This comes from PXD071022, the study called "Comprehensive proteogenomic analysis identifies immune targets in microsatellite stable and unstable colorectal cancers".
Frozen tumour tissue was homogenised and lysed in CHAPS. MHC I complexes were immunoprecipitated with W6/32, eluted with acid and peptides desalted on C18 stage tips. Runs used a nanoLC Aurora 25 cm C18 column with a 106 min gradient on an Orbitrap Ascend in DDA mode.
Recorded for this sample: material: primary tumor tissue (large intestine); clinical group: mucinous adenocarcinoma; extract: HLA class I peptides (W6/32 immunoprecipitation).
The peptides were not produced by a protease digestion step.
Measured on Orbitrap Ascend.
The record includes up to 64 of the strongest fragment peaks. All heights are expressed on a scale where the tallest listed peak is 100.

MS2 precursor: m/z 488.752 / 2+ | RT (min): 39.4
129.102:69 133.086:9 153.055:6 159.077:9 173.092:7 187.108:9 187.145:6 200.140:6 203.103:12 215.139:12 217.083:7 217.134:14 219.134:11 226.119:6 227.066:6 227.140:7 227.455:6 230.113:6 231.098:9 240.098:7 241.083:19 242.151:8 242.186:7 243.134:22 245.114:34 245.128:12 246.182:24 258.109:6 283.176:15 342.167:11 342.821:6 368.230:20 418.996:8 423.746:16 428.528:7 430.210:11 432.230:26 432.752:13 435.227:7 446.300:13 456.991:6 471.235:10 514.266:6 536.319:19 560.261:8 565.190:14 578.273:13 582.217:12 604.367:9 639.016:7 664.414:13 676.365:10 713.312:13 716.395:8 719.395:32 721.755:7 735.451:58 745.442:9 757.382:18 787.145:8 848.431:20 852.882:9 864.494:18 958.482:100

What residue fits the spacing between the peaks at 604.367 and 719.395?
It works out to 115.028, which fits aspartate (D) (residue mass 115.027).

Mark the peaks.
215.14 is y4-NH3²⁺, 230.11 is a2, 240.10 is b2-H2O, 241.08 is b2-NH3, 246.18 is y2, 258.11 is b2, 430.21 is b8²⁺, 446.30 is y4, 604.37 is y6, 713.31 is b7-H2O, 719.40 is y7, 848.43 is y8

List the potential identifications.
QEDGTSLKV (0.99)